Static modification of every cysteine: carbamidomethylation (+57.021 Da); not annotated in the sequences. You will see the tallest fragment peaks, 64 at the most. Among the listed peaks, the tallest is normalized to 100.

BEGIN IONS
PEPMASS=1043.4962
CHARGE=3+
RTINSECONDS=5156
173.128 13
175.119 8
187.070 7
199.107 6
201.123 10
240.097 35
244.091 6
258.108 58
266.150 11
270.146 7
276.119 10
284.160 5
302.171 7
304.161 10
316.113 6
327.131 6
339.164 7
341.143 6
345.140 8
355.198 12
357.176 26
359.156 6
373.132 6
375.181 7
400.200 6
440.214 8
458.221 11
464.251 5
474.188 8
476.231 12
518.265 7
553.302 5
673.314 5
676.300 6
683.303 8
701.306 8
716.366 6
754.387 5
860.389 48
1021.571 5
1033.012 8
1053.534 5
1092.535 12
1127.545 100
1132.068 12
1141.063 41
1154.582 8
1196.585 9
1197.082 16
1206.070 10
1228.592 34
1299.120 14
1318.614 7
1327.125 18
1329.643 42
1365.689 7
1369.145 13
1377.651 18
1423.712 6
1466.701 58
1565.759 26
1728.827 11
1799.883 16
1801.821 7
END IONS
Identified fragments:
175.119 → y1 +R
304.161 → y2 +E
676.300 → y5 +GWE
860.389 → y7 +PS
1127.545 → y10 +PGL
1228.592 → y11 +T
1466.701 → y13 +HT
1565.759 → y14 +V
1728.827 → y15 +Y
1799.883 → y16 +A
1092.535 → y20++
1141.063 → y21++ +P
1327.125 → y25++
1377.651 → y26++ +T
276.119 → b3 +SST
476.231 → b5 +VT
1033.012 → y19-H2O++
1132.068 → y21-H2O++
1196.585 → y22-H2O++
1197.082 → y22-NH3++
1318.614 → y25-NH3++
1369.145 → y26-NH3++
258.108 → b3-H2O
357.176 → b4-H2O
458.221 → b5-H2O
701.306 → b8-H2O
173.128 → TV-CO internal
187.070 → GE internal
199.107 → PT internal
201.123 → TV internal
244.091 → GGE internal
266.150 → PSV-H2O internal
284.160 → PSV internal
302.171 → TVT internal
316.113 → GEE internal
345.140 → TGGE internal
355.198 → PSVA internal
373.132 → GGEE internal
Proposed peptide: SSTVTGGEEPTPSVAYVHTTPGLPSGWEER
Probability: 99%
Other contenders: none found
PTMs: none
Chemical formula: C136H206N36O49
Matched intensity: 74%
Bonds covered: 15 of 29
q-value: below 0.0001
Protein: E3 ubiquitin-protein ligase NEDD4-like (NEDD4L, Q96PU5)
Protein positions: 365-394
Organism: Homo sapiens
Observed mass: 3127.467 Da
Residues the ladder does not order: S1-T3, G6-E9, T11-V14, H18-T19, P21-L23, P24-S25, G26-E28

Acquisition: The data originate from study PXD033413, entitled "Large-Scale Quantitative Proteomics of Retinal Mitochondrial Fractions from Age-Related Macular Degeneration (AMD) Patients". Species sampled: Homo sapiens. The sample: material: retinal pigment epithelium, organelle-enriched fraction; clinical group: no AMD (Minnesota Grading System stage 1). The enzyme used for digestion was trypsin. Measured on Orbitrap Fusion Lumos.